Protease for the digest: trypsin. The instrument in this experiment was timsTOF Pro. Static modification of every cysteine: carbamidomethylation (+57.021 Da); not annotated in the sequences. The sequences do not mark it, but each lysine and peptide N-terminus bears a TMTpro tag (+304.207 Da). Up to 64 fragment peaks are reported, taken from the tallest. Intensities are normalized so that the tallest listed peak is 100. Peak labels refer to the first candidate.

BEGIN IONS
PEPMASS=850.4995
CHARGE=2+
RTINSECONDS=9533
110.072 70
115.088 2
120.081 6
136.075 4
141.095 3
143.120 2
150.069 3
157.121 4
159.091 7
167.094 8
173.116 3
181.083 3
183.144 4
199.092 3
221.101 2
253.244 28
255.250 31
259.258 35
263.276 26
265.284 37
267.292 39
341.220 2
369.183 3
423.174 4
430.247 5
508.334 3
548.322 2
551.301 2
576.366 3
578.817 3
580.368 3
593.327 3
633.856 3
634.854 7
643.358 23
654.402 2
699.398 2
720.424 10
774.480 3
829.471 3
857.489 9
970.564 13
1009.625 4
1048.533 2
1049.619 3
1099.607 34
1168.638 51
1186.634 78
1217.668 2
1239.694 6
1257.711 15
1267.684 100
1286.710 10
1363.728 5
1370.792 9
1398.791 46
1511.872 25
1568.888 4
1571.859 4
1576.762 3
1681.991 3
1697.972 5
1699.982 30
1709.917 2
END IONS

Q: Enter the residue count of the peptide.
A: It has 14 residues.

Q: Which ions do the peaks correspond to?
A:
* 1267.684 = b10-18
* 1186.634 = b9
* 110.072 = imm H
* 1168.638 = b9-18
* 1398.791 = b11
* 1099.607 = b8
* 1699.982 = prec
* 1511.872 = b12
* 643.358 = b10^2+
* 970.564 = b7
* 720.424 = b5
* 857.489 = b6
* 1370.792 = a11
* 1568.888 = b13
* 576.366 = b3

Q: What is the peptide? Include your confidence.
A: {"SALSGHLESVILGL": 0.99}